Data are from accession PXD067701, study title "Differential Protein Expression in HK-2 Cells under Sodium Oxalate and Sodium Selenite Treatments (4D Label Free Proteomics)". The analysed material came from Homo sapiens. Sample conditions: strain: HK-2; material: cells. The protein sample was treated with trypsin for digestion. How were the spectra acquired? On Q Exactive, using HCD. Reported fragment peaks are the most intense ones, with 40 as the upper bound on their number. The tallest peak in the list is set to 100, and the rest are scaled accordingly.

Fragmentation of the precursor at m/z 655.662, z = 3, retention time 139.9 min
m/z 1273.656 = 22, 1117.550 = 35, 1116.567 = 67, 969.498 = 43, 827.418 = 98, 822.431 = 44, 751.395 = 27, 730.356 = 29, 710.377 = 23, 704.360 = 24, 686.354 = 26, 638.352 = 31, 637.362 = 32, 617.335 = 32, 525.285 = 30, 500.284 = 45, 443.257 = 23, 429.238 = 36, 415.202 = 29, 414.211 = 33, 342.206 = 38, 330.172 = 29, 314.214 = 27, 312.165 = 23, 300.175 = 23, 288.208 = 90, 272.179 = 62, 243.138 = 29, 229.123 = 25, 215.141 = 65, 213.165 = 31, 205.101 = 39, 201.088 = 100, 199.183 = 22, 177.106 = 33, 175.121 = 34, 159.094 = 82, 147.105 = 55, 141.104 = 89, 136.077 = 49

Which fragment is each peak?
y1 +R (175.121); y2 +L (288.208); y4 +PD (500.284); y6 +NH (751.395); y7 +A (822.431); y8 +F (969.498); y9 +F (1116.567); y12^2 +FGV (710.377); b2 +IW (300.175); b3 +D (415.202); a2 (272.179); W immonium (159.094)

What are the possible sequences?
IWDMFGVFFANHPDLR 0.99

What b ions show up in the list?
b2 and b3.

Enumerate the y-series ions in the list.
y1, y2, y4, y6, y7, y8, y9 and y12.